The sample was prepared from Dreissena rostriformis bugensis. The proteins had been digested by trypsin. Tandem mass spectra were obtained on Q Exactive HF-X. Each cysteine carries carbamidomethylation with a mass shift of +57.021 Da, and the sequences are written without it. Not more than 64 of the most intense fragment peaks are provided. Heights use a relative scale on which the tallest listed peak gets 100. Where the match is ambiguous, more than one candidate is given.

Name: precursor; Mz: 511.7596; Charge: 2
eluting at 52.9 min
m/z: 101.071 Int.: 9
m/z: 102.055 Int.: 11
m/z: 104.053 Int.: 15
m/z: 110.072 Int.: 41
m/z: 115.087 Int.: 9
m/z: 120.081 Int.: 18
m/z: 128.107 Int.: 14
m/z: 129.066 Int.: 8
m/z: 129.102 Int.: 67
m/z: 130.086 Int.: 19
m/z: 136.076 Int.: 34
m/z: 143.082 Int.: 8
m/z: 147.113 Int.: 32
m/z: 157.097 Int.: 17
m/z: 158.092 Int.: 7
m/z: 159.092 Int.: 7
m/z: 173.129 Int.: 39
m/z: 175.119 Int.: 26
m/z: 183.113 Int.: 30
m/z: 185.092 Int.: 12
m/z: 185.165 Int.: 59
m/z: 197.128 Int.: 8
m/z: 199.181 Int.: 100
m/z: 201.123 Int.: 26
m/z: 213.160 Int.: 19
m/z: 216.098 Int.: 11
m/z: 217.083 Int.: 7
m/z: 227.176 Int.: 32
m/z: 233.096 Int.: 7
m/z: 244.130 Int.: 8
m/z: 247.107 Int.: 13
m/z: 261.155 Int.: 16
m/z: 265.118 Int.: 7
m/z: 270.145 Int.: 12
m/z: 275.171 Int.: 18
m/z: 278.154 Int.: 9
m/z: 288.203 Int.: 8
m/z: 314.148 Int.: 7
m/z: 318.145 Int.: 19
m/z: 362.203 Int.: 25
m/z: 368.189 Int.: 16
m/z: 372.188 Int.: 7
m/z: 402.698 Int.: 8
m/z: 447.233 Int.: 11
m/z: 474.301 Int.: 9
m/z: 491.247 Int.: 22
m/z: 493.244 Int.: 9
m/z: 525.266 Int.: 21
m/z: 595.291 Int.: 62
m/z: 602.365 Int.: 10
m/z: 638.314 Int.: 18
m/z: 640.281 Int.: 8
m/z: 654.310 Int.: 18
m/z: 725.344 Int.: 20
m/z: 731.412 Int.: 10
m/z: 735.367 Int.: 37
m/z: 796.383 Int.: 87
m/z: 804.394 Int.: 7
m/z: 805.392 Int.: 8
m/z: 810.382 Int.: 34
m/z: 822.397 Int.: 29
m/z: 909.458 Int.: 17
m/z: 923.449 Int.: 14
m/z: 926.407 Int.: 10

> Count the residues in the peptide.
9 residues long.

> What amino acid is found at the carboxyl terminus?
Lysine, K.

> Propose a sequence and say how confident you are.
- VTSPFTENK | firm, 99%

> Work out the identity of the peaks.
147.113 y1, 261.155 y2, 491.247 y4, 638.314 y5, 735.367 y6, 368.189 y6 2+, 822.397 y7, 923.449 y8, 201.123 b2, 129.102 y1-H2O, 130.086 y1-NH3, 244.130 y2-NH3, 372.188 y3-H2O, 804.394 y7-H2O, 402.698 y7-H2O 2+, 183.113 b2-H2O, 270.145 b3-H2O, 173.129 a2, 102.055 imm(E), 120.081 imm(F)